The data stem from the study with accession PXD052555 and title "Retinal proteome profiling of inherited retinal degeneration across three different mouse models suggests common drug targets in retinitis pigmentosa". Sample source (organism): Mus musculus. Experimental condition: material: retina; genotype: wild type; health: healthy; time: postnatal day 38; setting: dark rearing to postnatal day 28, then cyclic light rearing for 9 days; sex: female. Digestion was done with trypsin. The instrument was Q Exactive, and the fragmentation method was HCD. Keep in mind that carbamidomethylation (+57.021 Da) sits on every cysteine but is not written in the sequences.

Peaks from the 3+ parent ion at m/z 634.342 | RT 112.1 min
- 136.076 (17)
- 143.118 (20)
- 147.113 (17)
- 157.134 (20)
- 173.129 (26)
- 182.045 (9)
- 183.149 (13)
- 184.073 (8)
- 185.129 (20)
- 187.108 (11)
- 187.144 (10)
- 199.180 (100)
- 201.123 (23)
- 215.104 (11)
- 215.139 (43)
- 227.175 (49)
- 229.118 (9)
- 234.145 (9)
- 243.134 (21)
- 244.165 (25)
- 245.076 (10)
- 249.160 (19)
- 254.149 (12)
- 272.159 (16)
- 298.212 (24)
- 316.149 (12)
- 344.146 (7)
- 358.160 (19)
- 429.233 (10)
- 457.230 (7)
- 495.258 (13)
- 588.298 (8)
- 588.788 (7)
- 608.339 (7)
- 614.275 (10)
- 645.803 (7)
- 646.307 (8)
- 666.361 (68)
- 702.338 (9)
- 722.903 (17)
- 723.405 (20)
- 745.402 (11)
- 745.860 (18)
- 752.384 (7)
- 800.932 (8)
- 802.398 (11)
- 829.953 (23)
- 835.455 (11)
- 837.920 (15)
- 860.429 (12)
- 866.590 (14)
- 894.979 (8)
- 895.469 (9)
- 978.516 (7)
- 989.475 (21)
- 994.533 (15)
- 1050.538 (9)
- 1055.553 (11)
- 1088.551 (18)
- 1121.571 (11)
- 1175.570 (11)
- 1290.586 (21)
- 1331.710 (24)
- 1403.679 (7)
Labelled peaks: 147.113 = y1+, 244.165 = y2+, 187.108 = y3++, 1050.538 = y8+, 1121.571 = y9+, 1331.710 = y11+, 666.361 = y11++, 722.903 = y12++, 829.953 = y14++, 243.134 = b2+, 358.160 = b3+, 457.230 = b4+, 215.139 = a2+, 429.233 = a4+, 344.146 = EDV internal, 723.405 = y12++ M+1
Best match: LEDVLPLAFTRLCEPK
Confidence: 0.99
Monoisotopic mass: 1900.0128 Da; Explained intensity: 31%; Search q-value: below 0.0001; Protein: Heterochromatin protein 1-binding protein 3 (Hp1bp3, Q3TEA8); Protein's organism: Mus musculus; Observed mass: 1900.004 Da